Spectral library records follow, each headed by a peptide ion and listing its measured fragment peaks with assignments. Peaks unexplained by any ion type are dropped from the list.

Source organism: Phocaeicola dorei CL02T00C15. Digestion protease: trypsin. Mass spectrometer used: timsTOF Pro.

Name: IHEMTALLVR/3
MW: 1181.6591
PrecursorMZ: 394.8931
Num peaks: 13
251.1519 16 b2
274.1859 17 y2
362.1367 10 int EMT
380.1927 24 b3
387.2713 100 y3
499.1931 12 int HEMT
500.3548 54 y4
511.2397 9 b4
571.3872 25 y5
584.2844 15 a5
594.2661 22 b5-H2O
612.2762 21 b5
683.3216 37 b6
ID confidence: very high

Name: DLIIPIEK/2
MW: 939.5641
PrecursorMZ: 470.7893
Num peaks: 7
314.2107 7 a3
340.1895 18 int PIE
389.2421 17 y3
437.2740 10 b4-H2O
486.2928 100 y4
599.3768 53 y5
712.4583 31 y6
ID confidence: very high